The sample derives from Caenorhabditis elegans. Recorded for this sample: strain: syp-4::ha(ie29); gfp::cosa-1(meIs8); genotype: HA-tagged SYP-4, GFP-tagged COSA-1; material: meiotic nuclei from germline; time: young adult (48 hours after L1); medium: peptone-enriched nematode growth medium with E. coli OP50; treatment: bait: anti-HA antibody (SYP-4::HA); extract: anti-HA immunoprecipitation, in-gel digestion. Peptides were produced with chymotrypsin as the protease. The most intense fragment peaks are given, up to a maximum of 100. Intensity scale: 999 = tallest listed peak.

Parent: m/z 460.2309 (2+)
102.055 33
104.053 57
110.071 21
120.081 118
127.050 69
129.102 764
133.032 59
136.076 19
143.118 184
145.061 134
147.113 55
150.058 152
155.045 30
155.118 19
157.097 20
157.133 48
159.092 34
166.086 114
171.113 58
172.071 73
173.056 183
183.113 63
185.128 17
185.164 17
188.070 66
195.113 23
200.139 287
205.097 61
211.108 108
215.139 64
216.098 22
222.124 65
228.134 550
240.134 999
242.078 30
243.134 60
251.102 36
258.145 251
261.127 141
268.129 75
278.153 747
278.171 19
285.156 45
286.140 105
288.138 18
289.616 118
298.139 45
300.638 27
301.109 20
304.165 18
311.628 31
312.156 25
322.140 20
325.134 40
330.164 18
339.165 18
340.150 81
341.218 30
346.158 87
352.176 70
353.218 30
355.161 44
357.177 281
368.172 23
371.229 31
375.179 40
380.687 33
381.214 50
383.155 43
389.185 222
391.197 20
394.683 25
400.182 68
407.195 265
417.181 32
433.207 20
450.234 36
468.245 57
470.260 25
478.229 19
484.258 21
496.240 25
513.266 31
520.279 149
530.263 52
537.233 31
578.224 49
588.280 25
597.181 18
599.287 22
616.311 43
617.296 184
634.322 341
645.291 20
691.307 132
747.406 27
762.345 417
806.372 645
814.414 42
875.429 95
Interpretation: DGINLEKM [99%]
Chemical formula: C38H66N10O14S; Calculated mass: 918.4481 Da; Error: -0.9 ppm; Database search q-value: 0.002; Protein: Probable methylmalonyl-CoA mutase, mitochondrial (mmcm-1, Q23381); Neutral mass: 918.447 Da; Order not shown by the fragments: D1-G2
Fragment matches:
ion	m/z
y_2	278.15
y_5	634.32
int(NLE)	357.18
y_3	407.20
a_3	258.15
y_3-H2O	389.19
y_5-NH3	617.30
b_2	173.06
y_1	150.06
y_4	520.28
y_2-NH3	261.13
a_2	145.06
b_3	286.14
b_3-H2O	268.13
b_4	400.18
M immonium	104.05
int(GIN)	285.16
b_4-NH3	383.16
y_5-H2O	616.31
E immonium	102.06
int(LEK)	371.23
b_5	513.27
int(LEK-H2O)	353.22
int(INL)	341.22
b_2-H2O	155.05
y_6	747.41
b_5-NH3	496.24
int(INLE)	470.26
int(NLE-H2O)	339.17